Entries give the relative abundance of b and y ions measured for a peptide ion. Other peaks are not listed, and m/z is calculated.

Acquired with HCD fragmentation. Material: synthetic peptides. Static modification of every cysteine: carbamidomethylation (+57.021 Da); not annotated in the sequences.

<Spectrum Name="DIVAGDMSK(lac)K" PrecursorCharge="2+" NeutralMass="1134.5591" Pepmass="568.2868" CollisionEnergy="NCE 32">
<peakList>
<p peak_mz="147.11" i="35" ion="y1"/>
<p peak_mz="229.12" i="99" ion="b2"/>
<p peak_mz="328.19" i="34" ion="b3"/>
<p peak_mz="347.23" i="14" ion="y2"/>
<p peak_mz="369.18" i="3" ion="y6++"/>
<p peak_mz="399.22" i="4" ion="b4"/>
<p peak_mz="434.26" i="17" ion="y3"/>
<p peak_mz="454.23" i="4" ion="y8++"/>
<p peak_mz="456.25" i="19" ion="b5"/>
<p peak_mz="495.23" i="2" ion="b9++"/>
<p peak_mz="565.30" i="27" ion="y4"/>
<p peak_mz="680.33" i="23" ion="y5"/>
<p peak_mz="702.31" i="1" ion="b7"/>
<p peak_mz="737.35" i="77" ion="y6"/>
<p peak_mz="808.39" i="100" ion="y7"/>
<p peak_mz="907.46" i="61" ion="y8"/>
<p peak_mz="989.46" i="1" ion="b9"/>
</peakList>
</Spectrum>

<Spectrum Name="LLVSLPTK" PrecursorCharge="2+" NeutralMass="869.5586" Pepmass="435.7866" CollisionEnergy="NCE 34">
<peakList>
<p peak_mz="147.11" i="10" ion="y1"/>
<p peak_mz="227.18" i="26" ion="b2"/>
<p peak_mz="248.16" i="10" ion="y2"/>
<p peak_mz="326.24" i="1" ion="b3"/>
<p peak_mz="345.21" i="100" ion="y3"/>
<p peak_mz="458.30" i="10" ion="y4"/>
<p peak_mz="545.33" i="21" ion="y5"/>
<p peak_mz="644.40" i="42" ion="y6"/>
<p peak_mz="757.48" i="10" ion="y7"/>
</peakList>
</Spectrum>

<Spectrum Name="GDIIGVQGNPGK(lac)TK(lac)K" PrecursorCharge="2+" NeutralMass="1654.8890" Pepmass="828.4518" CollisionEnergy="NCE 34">
<peakList>
<p peak_mz="147.11" i="7" ion="y1"/>
<p peak_mz="173.06" i="2" ion="b2"/>
<p peak_mz="286.14" i="44" ion="b3"/>
<p peak_mz="347.23" i="12" ion="y2"/>
<p peak_mz="399.22" i="5" ion="b4"/>
<p peak_mz="448.28" i="25" ion="y3"/>
<p peak_mz="456.25" i="12" ion="b5"/>
<p peak_mz="551.30" i="1" ion="y9++"/>
<p peak_mz="555.31" i="5" ion="b6"/>
<p peak_mz="648.39" i="8" ion="y4"/>
<p peak_mz="683.37" i="1" ion="b7"/>
<p peak_mz="705.41" i="8" ion="y5"/>
<p peak_mz="740.39" i="1" ion="b8"/>
<p peak_mz="802.47" i="100" ion="y6"/>
<p peak_mz="916.51" i="11" ion="y7"/>
<p peak_mz="973.53" i="47" ion="y8"/>
<p peak_mz="1101.59" i="27" ion="y9"/>
<p peak_mz="1200.66" i="10" ion="y10"/>
<p peak_mz="1257.68" i="46" ion="y11"/>
<p peak_mz="1370.76" i="5" ion="y12"/>
</peakList>
</Spectrum>

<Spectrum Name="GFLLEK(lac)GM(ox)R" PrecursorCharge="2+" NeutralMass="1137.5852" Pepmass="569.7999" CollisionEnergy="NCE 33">
<peakList>
<p peak_mz="175.12" i="31" ion="y1"/>
<p peak_mz="205.10" i="88" ion="b2"/>
<p peak_mz="318.18" i="69" ion="b3"/>
<p peak_mz="322.15" i="4" ion="y2"/>
<p peak_mz="354.67" i="2" ion="y5++"/>
<p peak_mz="379.18" i="40" ion="y3"/>
<p peak_mz="411.21" i="11" ion="y6++"/>
<p peak_mz="431.27" i="4" ion="b4"/>
<p peak_mz="467.75" i="3" ion="y7++"/>
<p peak_mz="579.29" i="42" ion="y4"/>
<p peak_mz="708.33" i="100" ion="y5"/>
<p peak_mz="821.42" i="84" ion="y6"/>
<p peak_mz="934.50" i="27" ion="y7"/>
</peakList>
</Spectrum>

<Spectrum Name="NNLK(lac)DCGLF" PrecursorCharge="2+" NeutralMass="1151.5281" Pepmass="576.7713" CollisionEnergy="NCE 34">
<peakList>
<p peak_mz="166.09" i="100" ion="y1"/>
<p peak_mz="229.09" i="33" ion="b2"/>
<p peak_mz="271.65" i="2" ion="b4++"/>
<p peak_mz="279.17" i="7" ion="y2"/>
<p peak_mz="329.16" i="3" ion="b5++"/>
<p peak_mz="336.19" i="1" ion="y3"/>
<p peak_mz="342.18" i="37" ion="b3"/>
<p peak_mz="542.29" i="14" ion="b4"/>
<p peak_mz="657.32" i="12" ion="b5"/>
<p peak_mz="817.35" i="1" ion="b6"/>
<p peak_mz="874.37" i="2" ion="b7"/>
</peakList>
</Spectrum>

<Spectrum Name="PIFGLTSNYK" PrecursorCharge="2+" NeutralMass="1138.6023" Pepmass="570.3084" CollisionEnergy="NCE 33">
<peakList>
<p peak_mz="147.11" i="7" ion="y1"/>
<p peak_mz="211.14" i="40" ion="b2"/>
<p peak_mz="310.18" i="7" ion="y2"/>
<p peak_mz="358.21" i="4" ion="b3"/>
<p peak_mz="415.23" i="4" ion="b4"/>
<p peak_mz="424.22" i="9" ion="y3"/>
<p peak_mz="511.25" i="16" ion="y4"/>
<p peak_mz="528.32" i="1" ion="b5"/>
<p peak_mz="612.30" i="19" ion="y5"/>
<p peak_mz="725.38" i="7" ion="y6"/>
<p peak_mz="782.40" i="36" ion="y7"/>
<p peak_mz="929.47" i="100" ion="y8"/>
<p peak_mz="1042.56" i="18" ion="y9"/>
</peakList>
</Spectrum>

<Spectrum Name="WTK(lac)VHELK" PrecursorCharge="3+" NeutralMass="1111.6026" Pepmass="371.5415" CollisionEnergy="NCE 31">
<peakList>
<p peak_mz="147.11" i="86" ion="y1"/>
<p peak_mz="260.20" i="59" ion="y2"/>
<p peak_mz="263.65" i="12" ion="y4++"/>
<p peak_mz="288.13" i="3" ion="b2"/>
<p peak_mz="313.19" i="19" ion="y5++"/>
<p peak_mz="389.24" i="35" ion="y3"/>
<p peak_mz="413.25" i="45" ion="y6++"/>
<p peak_mz="427.21" i="3" ion="b6++"/>
<p peak_mz="463.77" i="100" ion="y7++"/>
<p peak_mz="488.25" i="1" ion="b3"/>
<p peak_mz="526.30" i="64" ion="y4"/>
<p peak_mz="625.37" i="81" ion="y5"/>
<p peak_mz="825.48" i="11" ion="y6"/>
<p peak_mz="853.42" i="1" ion="b6"/>
</peakList>
</Spectrum>

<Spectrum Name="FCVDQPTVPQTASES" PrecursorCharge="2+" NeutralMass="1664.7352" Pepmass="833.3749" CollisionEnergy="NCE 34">
<peakList>
<p peak_mz="308.11" i="49" ion="b2"/>
<p peak_mz="322.12" i="9" ion="y3"/>
<p peak_mz="407.17" i="18" ion="b3"/>
<p peak_mz="494.21" i="10" ion="y5"/>
<p peak_mz="522.20" i="14" ion="b4"/>
<p peak_mz="622.27" i="8" ion="y6"/>
<p peak_mz="650.26" i="13" ion="b5"/>
<p peak_mz="719.32" i="100" ion="y7"/>
<p peak_mz="818.39" i="5" ion="y8"/>
<p peak_mz="848.36" i="6" ion="b7"/>
<p peak_mz="947.43" i="23" ion="b8"/>
<p peak_mz="1016.49" i="8" ion="y10"/>
</peakList>
</Spectrum>

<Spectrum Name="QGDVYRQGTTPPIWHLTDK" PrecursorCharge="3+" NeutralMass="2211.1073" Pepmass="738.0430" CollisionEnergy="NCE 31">
<peakList>
<p peak_mz="147.11" i="20" ion="y1"/>
<p peak_mz="262.14" i="5" ion="y2"/>
<p peak_mz="363.19" i="4" ion="y3"/>
<p peak_mz="400.18" i="1" ion="b4"/>
<p peak_mz="476.27" i="4" ion="y4"/>
<p peak_mz="553.76" i="1" ion="b10++"/>
<p peak_mz="553.80" i="100" ion="y9++"/>
<p peak_mz="604.33" i="1" ion="y10++"/>
<p peak_mz="613.33" i="10" ion="y5"/>
<p peak_mz="799.41" i="19" ion="y6"/>
<p peak_mz="800.40" i="1" ion="b14++"/>
<p peak_mz="912.49" i="6" ion="y7"/>
<p peak_mz="925.47" i="1" ion="b16++"/>
<p peak_mz="1009.55" i="28" ion="y8"/>
<p peak_mz="1042.53" i="1" ion="y18++"/>
<p peak_mz="1106.60" i="36" ion="y9"/>
<p peak_mz="1203.58" i="1" ion="b11"/>
<p peak_mz="1207.65" i="1" ion="y10"/>
</peakList>
</Spectrum>

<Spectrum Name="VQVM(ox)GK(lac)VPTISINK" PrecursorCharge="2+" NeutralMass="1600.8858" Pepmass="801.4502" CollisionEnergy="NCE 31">
<peakList>
<p peak_mz="147.11" i="44" ion="y1"/>
<p peak_mz="228.13" i="100" ion="b2"/>
<p peak_mz="261.16" i="27" ion="y2"/>
<p peak_mz="327.20" i="33" ion="b3"/>
<p peak_mz="374.24" i="10" ion="y3"/>
<p peak_mz="436.27" i="2" ion="y8++"/>
<p peak_mz="461.27" i="39" ion="y4"/>
<p peak_mz="474.24" i="7" ion="b4"/>
<p peak_mz="574.36" i="8" ion="y5"/>
<p peak_mz="638.35" i="9" ion="y11++"/>
<p peak_mz="671.38" i="1" ion="b12++"/>
<p peak_mz="675.40" i="2" ion="y6"/>
<p peak_mz="687.89" i="9" ion="y12++"/>
<p peak_mz="731.38" i="15" ion="b6"/>
<p peak_mz="772.46" i="99" ion="y7"/>
<p peak_mz="830.44" i="12" ion="b7"/>
<p peak_mz="871.52" i="29" ion="y8"/>
<p peak_mz="1071.64" i="10" ion="y9"/>
<p peak_mz="1128.66" i="44" ion="y10"/>
<p peak_mz="1275.70" i="14" ion="y11"/>
<p peak_mz="1374.77" i="9" ion="y12"/>
</peakList>
</Spectrum>

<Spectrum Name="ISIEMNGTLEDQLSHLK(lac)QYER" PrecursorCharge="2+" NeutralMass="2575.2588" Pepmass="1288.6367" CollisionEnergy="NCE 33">
<peakList>
<p peak_mz="175.12" i="100" ion="y1"/>
<p peak_mz="201.12" i="73" ion="b2"/>
<p peak_mz="304.16" i="23" ion="y2"/>
<p peak_mz="314.21" i="23" ion="b3"/>
<p peak_mz="443.25" i="36" ion="b4"/>
<p peak_mz="467.22" i="50" ion="y3"/>
<p peak_mz="595.28" i="40" ion="y4"/>
<p peak_mz="795.40" i="84" ion="y5"/>
<p peak_mz="865.94" i="13" ion="y13++"/>
<p peak_mz="908.48" i="76" ion="y6"/>
<p peak_mz="1045.54" i="66" ion="y7"/>
<p peak_mz="1132.57" i="99" ion="y8"/>
<p peak_mz="1245.66" i="16" ion="y9"/>
<p peak_mz="1373.72" i="40" ion="y10"/>
<p peak_mz="1488.74" i="43" ion="y11"/>
<p peak_mz="1617.79" i="22" ion="y12"/>
<p peak_mz="1730.87" i="17" ion="y13"/>
</peakList>
</Spectrum>

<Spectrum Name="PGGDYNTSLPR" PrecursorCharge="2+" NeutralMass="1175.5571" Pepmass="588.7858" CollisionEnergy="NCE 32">
<peakList>
<p peak_mz="155.08" i="66" ion="b2"/>
<p peak_mz="175.12" i="100" ion="y1"/>
<p peak_mz="212.10" i="14" ion="b3"/>
<p peak_mz="272.17" i="46" ion="y2"/>
<p peak_mz="327.13" i="44" ion="b4"/>
<p peak_mz="385.26" i="10" ion="y3"/>
<p peak_mz="472.29" i="21" ion="y4"/>
<p peak_mz="483.24" i="3" ion="y8++"/>
<p peak_mz="490.19" i="3" ion="b5"/>
<p peak_mz="573.34" i="39" ion="y5"/>
<p peak_mz="687.38" i="44" ion="y6"/>
<p peak_mz="850.44" i="87" ion="y7"/>
<p peak_mz="965.47" i="11" ion="y8"/>
<p peak_mz="1022.49" i="49" ion="y9"/>
<p peak_mz="1079.51" i="81" ion="y10"/>
</peakList>
</Spectrum>

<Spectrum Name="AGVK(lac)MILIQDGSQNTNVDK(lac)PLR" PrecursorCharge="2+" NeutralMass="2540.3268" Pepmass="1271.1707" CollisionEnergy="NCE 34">
<peakList>
<p peak_mz="175.12" i="24" ion="y1"/>
<p peak_mz="228.13" i="8" ion="b3"/>
<p peak_mz="288.20" i="3" ion="y2"/>
<p peak_mz="385.26" i="53" ion="y3"/>
<p peak_mz="428.25" i="43" ion="b4"/>
<p peak_mz="559.29" i="39" ion="b5"/>
<p peak_mz="585.37" i="100" ion="y4"/>
<p peak_mz="672.37" i="35" ion="b6"/>
<p peak_mz="700.40" i="20" ion="y5"/>
<p peak_mz="785.46" i="26" ion="b7"/>
<p peak_mz="799.47" i="11" ion="y6"/>
<p peak_mz="898.54" i="4" ion="b8"/>
<p peak_mz="913.51" i="12" ion="y7"/>
<p peak_mz="1014.56" i="9" ion="y8"/>
<p peak_mz="1128.60" i="18" ion="y9"/>
<p peak_mz="1256.66" i="8" ion="y10"/>
<p peak_mz="1343.69" i="8" ion="y11"/>
<p peak_mz="1400.71" i="55" ion="y12"/>
<p peak_mz="1515.74" i="32" ion="y13"/>
<p peak_mz="1643.80" i="42" ion="y14"/>
<p peak_mz="1756.88" i="30" ion="y15"/>
<p peak_mz="1869.97" i="23" ion="y16"/>
<p peak_mz="1983.05" i="6" ion="y17"/>
</peakList>
</Spectrum>